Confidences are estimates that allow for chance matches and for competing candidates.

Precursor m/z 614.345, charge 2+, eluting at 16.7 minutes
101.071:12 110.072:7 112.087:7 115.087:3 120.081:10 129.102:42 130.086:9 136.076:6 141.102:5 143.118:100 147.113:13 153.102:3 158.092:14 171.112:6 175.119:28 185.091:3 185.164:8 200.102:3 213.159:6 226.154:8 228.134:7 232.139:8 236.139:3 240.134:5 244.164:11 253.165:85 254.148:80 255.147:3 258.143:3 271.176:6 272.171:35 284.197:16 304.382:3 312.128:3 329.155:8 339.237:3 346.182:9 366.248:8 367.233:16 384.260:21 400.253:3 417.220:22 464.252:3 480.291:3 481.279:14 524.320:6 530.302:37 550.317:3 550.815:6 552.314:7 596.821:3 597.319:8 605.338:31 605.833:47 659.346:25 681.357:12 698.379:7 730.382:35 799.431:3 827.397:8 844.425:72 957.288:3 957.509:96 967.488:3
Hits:
1. [Carbamyl]-VKLNAELANGR [85%]
2. something else [15%]
Calculated monoisotopic mass: 1226.6731 Da
Matched intensity: 66%
Bond coverage: 9 of 10
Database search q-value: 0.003
Stretches of unproven order: V1-K2
Peak assignments: 112.087 = Imm-R-NH3 | 115.087 = a1+ | 158.092 = y1-NH3+ | 175.119 = y1+ | 228.134 = internal-LN | 232.139 = y2+ | 253.165 = b2-H2O+ | 254.148 = b2-NH3+ | 271.176 = b2+ | 329.155 = y3-NH3+ | 346.182 = y3+ | 366.248 = b3-H2O+ | 367.233 = b3-NH3+ | 384.260 = b3+ | 417.220 = y4+ | 480.291 = b4-H2O+ | 481.279 = b4-NH3+ | 530.302 = y5+ | 552.314 = b5-NH3+ | 605.338 = precursor-H2O++ | 605.833 = precursor-NH3++ | 659.346 = y6+ | 681.357 = b6-NH3+ | 698.379 = b6+ | 730.382 = y7+ | 827.397 = y8-NH3+ | 844.425 = y8+ | 957.509 = y9+

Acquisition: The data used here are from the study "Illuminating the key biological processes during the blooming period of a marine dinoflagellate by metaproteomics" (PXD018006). The sample was taken from Prorocentrum donghaiense. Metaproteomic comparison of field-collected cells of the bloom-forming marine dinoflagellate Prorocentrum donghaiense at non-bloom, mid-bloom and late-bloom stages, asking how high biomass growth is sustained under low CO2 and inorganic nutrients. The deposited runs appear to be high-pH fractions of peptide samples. The sample: material: cells (field phytoplankton); setting: coastal sea, dinoflagellate bloom area; extract: tryptic peptides, high-pH reversed-phase fraction. The proteins underwent trypsin digestion. Mass spectrometer: Q Exactive HF. Fragmentation method: HCD.